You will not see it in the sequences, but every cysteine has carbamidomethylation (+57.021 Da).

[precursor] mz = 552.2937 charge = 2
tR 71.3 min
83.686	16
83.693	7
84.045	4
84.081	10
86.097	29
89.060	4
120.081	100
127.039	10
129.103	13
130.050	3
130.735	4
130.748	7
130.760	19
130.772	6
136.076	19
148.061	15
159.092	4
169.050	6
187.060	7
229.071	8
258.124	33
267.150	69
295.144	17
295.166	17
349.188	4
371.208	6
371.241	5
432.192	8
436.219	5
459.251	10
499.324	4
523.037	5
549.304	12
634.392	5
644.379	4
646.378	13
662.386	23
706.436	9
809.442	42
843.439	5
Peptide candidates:
1. FFYGKSLLE (prob. 0.98)
Mods: none
Chemical formula: C55H78N10O14
Precursor error: +2.7 ppm
Explained intensity: 57%
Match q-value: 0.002
Source protein: Nuclear autoantigenic sperm protein (NASP, P49321)
Residues the ladder does not order: G4-L7
Assignments:
Imm-E-H2O	84.05
Imm-K-NH3	84.08
Imm-L/I	86.10
Imm-F	120.08
y1-H2O	130.05
Imm-Y	136.08
y1	148.06
a2	267.15
b2	295.14
internal YGK	349.19
internal YGKS	436.22
y6	646.38
y7	809.44
b7	843.44

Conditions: The sample was sourced from Homo sapiens. Conditions of this sample: strain: Fibro-iPSC; material: cells; treatment: untreated; extract: MHC class I immunoprecipitation (W6/32). Take into account that no protease digestion was applied to these peptides. MS/MS acquired on Q Exactive HF.